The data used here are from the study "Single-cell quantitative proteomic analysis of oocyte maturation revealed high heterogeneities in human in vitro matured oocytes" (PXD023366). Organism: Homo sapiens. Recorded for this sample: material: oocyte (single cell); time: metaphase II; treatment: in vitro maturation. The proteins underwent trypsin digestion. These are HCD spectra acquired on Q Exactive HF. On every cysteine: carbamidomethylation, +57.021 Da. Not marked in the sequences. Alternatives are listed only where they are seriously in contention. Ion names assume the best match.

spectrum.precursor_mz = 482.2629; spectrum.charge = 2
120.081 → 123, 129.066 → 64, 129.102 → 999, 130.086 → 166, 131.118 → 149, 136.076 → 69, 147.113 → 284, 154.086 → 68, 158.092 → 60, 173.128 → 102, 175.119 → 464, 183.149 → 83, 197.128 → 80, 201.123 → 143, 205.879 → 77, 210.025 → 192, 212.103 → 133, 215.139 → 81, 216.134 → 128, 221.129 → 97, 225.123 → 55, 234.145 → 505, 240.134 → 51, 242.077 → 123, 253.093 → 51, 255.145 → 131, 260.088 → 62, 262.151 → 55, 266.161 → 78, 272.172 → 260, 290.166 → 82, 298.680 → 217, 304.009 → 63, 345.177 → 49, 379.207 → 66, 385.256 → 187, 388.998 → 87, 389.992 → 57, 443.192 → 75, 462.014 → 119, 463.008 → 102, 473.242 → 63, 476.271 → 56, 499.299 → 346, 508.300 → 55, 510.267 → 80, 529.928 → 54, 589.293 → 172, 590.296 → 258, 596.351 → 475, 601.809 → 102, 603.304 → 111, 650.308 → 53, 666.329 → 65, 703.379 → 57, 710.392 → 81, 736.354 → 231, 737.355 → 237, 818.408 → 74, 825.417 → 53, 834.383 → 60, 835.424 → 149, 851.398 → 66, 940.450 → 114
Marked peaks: 147.113 [y1]; 234.145 [y2]; 476.271 [y4]; 736.354 [y6]; 835.424 [y7]; 129.102 [y1-H2O]; 130.086 [y1-NH3]; 216.134 [y2-H2O]; 345.177 [y3-H2O]
Suggested sequence: KVMELESK
Confidence in the match: 99%
PTMs: none; Mass error: +0.6 ppm; Backbone bonds with an ion: 5 of 7; Species: Homo sapiens; Precursor neutral mass: 962.511 Da; Order not fixed by the main ion series: M3-E4, L5-E6